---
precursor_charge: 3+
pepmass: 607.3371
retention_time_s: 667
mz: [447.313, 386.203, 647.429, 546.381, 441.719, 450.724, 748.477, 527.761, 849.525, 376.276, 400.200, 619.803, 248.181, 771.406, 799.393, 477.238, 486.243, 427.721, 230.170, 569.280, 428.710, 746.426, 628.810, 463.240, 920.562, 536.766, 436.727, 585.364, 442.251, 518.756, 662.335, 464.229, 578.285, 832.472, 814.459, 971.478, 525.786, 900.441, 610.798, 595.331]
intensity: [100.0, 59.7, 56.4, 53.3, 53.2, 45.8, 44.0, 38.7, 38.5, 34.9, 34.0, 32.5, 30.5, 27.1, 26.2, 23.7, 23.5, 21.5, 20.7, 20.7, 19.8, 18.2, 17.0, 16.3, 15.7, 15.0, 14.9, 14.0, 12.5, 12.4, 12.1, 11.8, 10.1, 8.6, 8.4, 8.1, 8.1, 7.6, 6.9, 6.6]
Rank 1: (tmt)-Q(-nh3)YTGHTATTTVAK(tmt)
Reliability: 0.70
Close rivals: none of these [0.30]
Neutral mass: 1818.989 Da
Matched peaks: tag ion at 230.17, y1 at 376.28, b5++ at 400.20, b6-H2O++ at 441.72, y2 at 447.31, b6++ at 450.72, b7-H2O++ at 477.24, b7++ at 486.24, b8-H2O++ at 527.76, b8++ at 536.77, y3 at 546.38, b9-H2O++ at 578.29, b10-H2O++ at 628.81, y4 at 647.43, b4 at 662.34, y5 at 748.48, b5 at 799.39, y6 at 849.53, b6 at 900.44, y7 at 920.56, b7 at 971.48

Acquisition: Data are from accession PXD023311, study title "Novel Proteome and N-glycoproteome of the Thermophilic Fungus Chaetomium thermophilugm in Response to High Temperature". The biological source of the sample is Thermochaetoides thermophila. Experimental condition: strain: CGMCC 3.17990; material: mycelium; medium: CCM medium; time: 3 days growth; temperature: 30, 50 and 55 °C mixed in one TMT set; fraction: 15. Digested with trypsin. Mass spectrometer: Q Exactive Plus. Fragmentation method: HCD.